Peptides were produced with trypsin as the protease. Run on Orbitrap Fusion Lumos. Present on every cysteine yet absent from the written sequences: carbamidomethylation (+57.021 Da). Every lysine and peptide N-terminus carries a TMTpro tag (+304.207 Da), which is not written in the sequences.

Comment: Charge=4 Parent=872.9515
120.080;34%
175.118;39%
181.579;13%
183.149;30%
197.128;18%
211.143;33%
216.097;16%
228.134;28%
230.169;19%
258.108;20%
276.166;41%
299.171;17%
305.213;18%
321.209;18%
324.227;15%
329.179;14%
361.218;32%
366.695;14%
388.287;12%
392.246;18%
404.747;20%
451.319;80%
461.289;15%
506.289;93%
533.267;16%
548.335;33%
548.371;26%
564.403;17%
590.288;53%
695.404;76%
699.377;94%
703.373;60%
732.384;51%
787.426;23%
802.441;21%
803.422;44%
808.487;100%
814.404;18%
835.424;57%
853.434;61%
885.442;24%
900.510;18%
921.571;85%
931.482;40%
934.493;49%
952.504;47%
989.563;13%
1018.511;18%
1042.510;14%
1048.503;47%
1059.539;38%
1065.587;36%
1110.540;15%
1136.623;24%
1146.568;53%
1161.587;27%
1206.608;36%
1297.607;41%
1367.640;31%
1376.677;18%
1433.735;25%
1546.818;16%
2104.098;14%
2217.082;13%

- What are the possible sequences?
  - SNPEATNQPVTEQEILNLFQEVIGGDSVR (prob. 0.99)

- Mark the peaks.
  {"F immonium": 120.08, "y(1)": 175.12, "internal IGG": 228.13, "whole tag": 305.21, "y(3)": 361.22, "b(1)": 392.25, "b(2)": 506.29, "y(5)": 533.27, "y(6)": 590.29, "y(7)": 703.37, "b(4)": 732.38, "y(8)": 802.44, "b(5)": 803.42, "y(9)": 931.48, "b(7)": 1018.51, "y(10)-NH3": 1042.51, "y(10)": 1059.54, "b(8)": 1146.57, "y(11)": 1206.61, "y(13)": 1433.74, "y(14)": 1546.82}

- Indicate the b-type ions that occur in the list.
  b1, b2, b4, b5, b7 and b8.

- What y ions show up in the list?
  y1, y3, y5, y6, y7, y8, y9, y10, y11, y13 and y14.